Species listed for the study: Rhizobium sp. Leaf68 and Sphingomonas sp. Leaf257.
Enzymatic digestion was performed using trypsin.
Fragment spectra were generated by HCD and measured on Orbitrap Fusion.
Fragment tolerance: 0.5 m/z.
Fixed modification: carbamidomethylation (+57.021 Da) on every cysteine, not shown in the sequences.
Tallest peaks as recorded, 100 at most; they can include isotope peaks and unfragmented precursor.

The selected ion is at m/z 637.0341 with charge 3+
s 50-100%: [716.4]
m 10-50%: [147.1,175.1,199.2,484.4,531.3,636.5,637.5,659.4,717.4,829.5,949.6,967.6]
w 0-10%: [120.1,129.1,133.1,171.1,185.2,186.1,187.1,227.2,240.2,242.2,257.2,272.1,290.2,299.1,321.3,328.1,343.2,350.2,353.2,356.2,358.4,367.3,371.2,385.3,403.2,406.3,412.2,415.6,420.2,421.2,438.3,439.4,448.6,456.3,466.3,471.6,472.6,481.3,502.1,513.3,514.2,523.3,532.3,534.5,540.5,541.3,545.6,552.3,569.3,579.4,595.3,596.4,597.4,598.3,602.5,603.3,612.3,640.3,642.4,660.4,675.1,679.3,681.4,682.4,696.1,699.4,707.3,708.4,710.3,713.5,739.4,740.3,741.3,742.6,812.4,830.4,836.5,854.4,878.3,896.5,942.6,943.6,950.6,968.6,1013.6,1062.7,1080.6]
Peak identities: y(1)+ +R = 175.1 | y(2)+ +D = 290.2 | y(3)+ +I = 403.2 | y(4)+ +Q = 531.3 | y(5)+ +Q = 659.4 | y(6)+ +G = 716.4 | y(7)+ +L = 829.5 | y(8)+ +L = 942.6 | y(9)+ +A = 1013.6 | b(2)+ +LL = 227.2 | b(5)+ +GTV = 484.4 | b(11)+ = 896.5 | b(12)+ +A = 967.6 | b(13)+ +L = 1080.6 | y(2)-H2O+ = 272.1 | y(4)-H2O+ = 513.3 | y(5)-NH3+ = 642.4 | b(5)-H2O+ = 466.3 | b(6)-H2O+ = 579.4 | b(12)-H2O+ = 949.6 | a(2)+ = 199.2 | y(4)+ M+1 = 532.3 | y(5)+ M+1 = 660.4 | y(6)+ M+1 = 717.4 | y(7)+ M+1 = 830.4 | y(8)+ M+1 = 943.6 | b(12)-H2O+ M+1 = 950.6 | b(12)+ M+1 = 968.6
Best match: LLGTVIGAGGGALLGQQIDR (very high, 99%)
Modified residues: none; Molecular formula: C83H145N25O26; Calculated monoisotopic mass: 1908.0793 Da; Precursor mass error: +0.6 ppm; Backbone bonds with an ion: 11 of 19; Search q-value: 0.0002; Stretches of unproven order: G3-V5, I6-G11